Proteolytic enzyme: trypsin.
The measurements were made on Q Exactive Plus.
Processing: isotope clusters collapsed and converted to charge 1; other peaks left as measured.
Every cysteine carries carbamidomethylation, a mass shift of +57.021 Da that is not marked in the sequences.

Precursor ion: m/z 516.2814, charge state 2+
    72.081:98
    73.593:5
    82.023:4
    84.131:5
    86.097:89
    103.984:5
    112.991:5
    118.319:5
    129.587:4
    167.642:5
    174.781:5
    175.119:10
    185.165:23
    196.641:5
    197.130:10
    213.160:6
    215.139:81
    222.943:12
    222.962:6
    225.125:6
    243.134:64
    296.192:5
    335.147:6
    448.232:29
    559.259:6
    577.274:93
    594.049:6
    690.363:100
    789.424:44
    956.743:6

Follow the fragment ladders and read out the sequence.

Precursor record: m/z 516.2814 | charge 2+ | neutral mass 1030.548 Da.

The y ions, taken from the C-terminus, build up from water plus a proton (19.018):
y1 175.119: +156.101 = R
y2 335.147: +160.028 = C(+57.02)
y3 448.232: +113.085 = L/I
y4 577.274: +129.042 = E
y5 690.363: +113.089 = L/I
y6 789.424: +99.061 = V
Remainder from the last y ion to MH+: 242.13 = maybe E + L/I, or K + N; order not shown

These singly charged ions give only part of the sequence: [242.13 Da]VLELCR. L is written for L/I.

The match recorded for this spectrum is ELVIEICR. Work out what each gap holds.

Gap 242.13 -> EL (242.127)
Whole peptide: calculated 1030.548 Da, measured 1030.548.

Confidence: 99%
Fragment annotation:
  175.12 y1
  335.15 y2
  448.23 y3
  577.27 y4
  690.36 y5
  789.42 y6
  243.13 b2
  559.26 y4-H2O
  225.13 b2-H2O
  215.14 a2
  185.17 int LV-CO
  213.16 int LV
  72.08 immonium V
  86.10 immonium L/I